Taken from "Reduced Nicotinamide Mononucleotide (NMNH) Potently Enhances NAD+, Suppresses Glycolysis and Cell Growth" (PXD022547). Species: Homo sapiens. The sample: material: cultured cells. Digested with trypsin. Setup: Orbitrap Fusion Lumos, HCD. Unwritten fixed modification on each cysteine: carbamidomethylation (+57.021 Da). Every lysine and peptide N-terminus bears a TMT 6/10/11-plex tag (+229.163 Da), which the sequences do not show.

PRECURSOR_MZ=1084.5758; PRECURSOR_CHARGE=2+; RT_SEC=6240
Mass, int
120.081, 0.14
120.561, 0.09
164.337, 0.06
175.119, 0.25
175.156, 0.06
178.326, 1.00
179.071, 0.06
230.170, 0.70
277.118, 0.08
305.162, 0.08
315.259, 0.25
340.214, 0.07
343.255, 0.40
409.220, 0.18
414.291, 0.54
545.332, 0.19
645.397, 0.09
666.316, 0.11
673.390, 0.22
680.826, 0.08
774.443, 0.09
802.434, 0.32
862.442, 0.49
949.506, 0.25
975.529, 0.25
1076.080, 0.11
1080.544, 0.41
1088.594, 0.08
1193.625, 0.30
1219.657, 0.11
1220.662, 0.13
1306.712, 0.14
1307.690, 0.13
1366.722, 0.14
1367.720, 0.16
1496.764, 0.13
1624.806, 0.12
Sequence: LAMQEFMILPVGAESFR, 99%
Theoretical neutral mass: 2167.1373 Da
Explained intensity: 75%
Bonds covered: 12 of 16
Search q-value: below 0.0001
Protein: Gamma-enolase (ENO2, P09104)
Protein's organism: Homo sapiens
Measured neutral mass: 2167.137 Da
Labelled peaks: 175.119 y1 | 409.220 y3 | 666.316 y6 | 862.442 y8 | 975.529 y9 | 1219.657 y11 | 1366.722 y12 | 343.255 b1 | 414.291 b2 | 545.332 b3 | 673.390 b4 | 802.434 b5 | 949.506 b6 | 1080.544 b7 | 1193.625 b8 | 1306.712 b9 | 305.162 y2-NH3 | 315.259 a1 | 645.397 a4 | 774.443 a5 | 277.118 int EF | 120.081 imm(F) | 230.170 cleaved tag | 1220.662 y11 isotope | 1367.720 y12 isotope